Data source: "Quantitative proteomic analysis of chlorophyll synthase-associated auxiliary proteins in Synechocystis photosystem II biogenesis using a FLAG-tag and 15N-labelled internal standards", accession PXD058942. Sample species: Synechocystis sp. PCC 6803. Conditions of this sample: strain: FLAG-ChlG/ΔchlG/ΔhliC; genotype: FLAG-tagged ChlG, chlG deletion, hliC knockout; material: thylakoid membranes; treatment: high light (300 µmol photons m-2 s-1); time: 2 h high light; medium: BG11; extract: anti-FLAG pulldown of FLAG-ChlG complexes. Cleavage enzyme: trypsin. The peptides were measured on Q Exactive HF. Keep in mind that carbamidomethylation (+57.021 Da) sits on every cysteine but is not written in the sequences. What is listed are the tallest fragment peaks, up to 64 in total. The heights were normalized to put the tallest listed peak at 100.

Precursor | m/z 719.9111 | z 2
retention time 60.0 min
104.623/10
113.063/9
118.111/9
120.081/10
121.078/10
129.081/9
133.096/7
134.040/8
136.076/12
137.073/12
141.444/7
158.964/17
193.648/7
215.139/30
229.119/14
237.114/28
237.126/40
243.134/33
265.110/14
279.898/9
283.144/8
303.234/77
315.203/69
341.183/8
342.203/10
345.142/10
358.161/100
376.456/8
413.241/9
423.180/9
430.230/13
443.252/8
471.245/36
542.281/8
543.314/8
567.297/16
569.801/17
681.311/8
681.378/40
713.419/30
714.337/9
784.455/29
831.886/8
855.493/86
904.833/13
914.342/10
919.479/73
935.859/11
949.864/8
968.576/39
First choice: IEDLIAAGIIDPAK (99%)
Mods: none
Elemental formula: C65H111N15O21
Calculated monoisotopic mass: 1437.8079 Da
Backbone bonds with an ion: 9 of 13
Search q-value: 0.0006
From protein: Chaperonin GroEL 2 (groEL2, P22034)
Protein positions: 487-500
Species: Synechocystis sp.
Precursor neutral mass: 1437.808 Da
Order not shown by the fragments: I1-E2, G8-I9, P12-K14
Marked peaks:
104.623/10 unknown
113.063/9 unknown
118.111/9 unknown
120.081/10 unknown
121.078/10 unknown
129.081/9 unknown
133.096/7 unknown
134.040/8 unknown
136.076/12 unknown
137.073/12 unknown
141.444/7 unknown
158.964/17 unknown
193.648/7 unknown
215.139/30 a(2)
229.119/14 DL internal
237.114/28 unknown
237.126/40 unknown
243.134/33 b(2)
265.110/14 unknown
279.898/9 unknown
283.144/8 unknown
303.234/77 unknown
315.203/69 y(3)
341.183/8 unknown
342.203/10 DLI internal
345.142/10 unknown
358.161/100 b(3)
376.456/8 unknown
413.241/9 DLIA internal
423.180/9 unknown
430.230/13 y(4)
443.252/8 a(4)
471.245/36 b(4)
542.281/8 unknown
543.314/8 y(5)
567.297/16 unknown
569.801/17 unknown
681.311/8 unknown
681.378/40 unknown
713.419/30 y(7)
714.337/9 unknown
784.455/29 y(8)
831.886/8 unknown
855.493/86 y(9)
904.833/13 unknown
914.342/10 unknown
919.479/73 unknown
935.859/11 unknown
949.864/8 unknown
968.576/39 y(10)